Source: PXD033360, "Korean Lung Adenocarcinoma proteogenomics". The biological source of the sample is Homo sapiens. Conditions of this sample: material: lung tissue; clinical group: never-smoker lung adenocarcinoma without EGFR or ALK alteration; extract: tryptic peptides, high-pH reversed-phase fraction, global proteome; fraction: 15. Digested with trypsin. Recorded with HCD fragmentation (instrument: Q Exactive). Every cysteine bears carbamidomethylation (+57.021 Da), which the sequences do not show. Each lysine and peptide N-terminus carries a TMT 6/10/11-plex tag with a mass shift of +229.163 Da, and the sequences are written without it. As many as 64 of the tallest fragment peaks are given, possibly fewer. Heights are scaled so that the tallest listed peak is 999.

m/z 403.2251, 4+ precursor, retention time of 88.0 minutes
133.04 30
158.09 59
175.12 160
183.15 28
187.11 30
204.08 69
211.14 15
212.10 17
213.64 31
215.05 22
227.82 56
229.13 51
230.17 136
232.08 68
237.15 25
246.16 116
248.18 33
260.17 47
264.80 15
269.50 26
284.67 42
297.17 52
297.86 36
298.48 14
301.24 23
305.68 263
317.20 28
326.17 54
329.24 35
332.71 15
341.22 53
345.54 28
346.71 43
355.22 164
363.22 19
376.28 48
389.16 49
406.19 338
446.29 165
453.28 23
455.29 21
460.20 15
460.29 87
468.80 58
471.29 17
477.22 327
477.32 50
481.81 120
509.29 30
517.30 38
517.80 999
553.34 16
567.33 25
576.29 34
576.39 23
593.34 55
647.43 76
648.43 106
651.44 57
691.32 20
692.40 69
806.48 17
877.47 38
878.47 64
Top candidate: SHRVPLDVACAR
Assignment confidence: 0.99
Modifications: only the fixed ones
Elemental formula: C65[13C]4H117N22[15N]O19S
Error: -0.5 ppm
Matched intensity: 71%
Cleavages seen: 10 of 11
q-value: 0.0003
From protein: Plectin (PLEC, Q15149)
Species: Homo sapiens
Peak assignments:
133.04 30 Imm-C(cam)
158.09 59 y1-NH3
175.12 160 y1
183.15 28 int(PL-CO)
187.11 30 ?
204.08 69 int(AC-CO)
211.14 15 int(PL)
212.10 17 ?
213.64 31 ?
215.05 22 ?
227.82 56 ?
229.13 51 y2-NH3
230.17 136 tag ion
232.08 68 int(AC)
237.15 25 b4³⁺
246.16 116 y2
248.18 33 ?
260.17 47 ?
264.80 15 ?
269.50 26 b5³⁺
284.67 42 ?
297.17 52 b3-NH3²⁺
297.86 36 ?
298.48 14 ?
301.24 23 ?
305.68 263 b3²⁺
317.20 28 b1
326.17 54 int(PLD)
329.24 35 ?
332.71 15 ?
341.22 53 ?
345.54 28 b7³⁺
346.71 43 b4-NH3²⁺
355.22 164 b4²⁺
363.22 19 ?
376.28 48 ?
389.16 49 y3-NH3
406.19 338 y3
446.29 165 ?
453.28 23 ?
455.29 21 ?
460.20 15 y4-NH3
460.29 87 b6²⁺
468.80 58 ?
471.29 17 ?
477.22 327 y4
477.32 50 ?
481.81 120 ?
509.29 30 b7-NH3²⁺
517.30 38 ?
517.80 999 b7²⁺
553.34 16 ?
567.33 25 b8²⁺
576.29 34 y5
576.39 23 ?
593.34 55 b3-NH3
647.43 76 ?
648.43 106 ?
651.44 57 ?
691.32 20 y6
692.40 69 b4-NH3
806.48 17 b5
877.47 38 ?
878.47 64 ?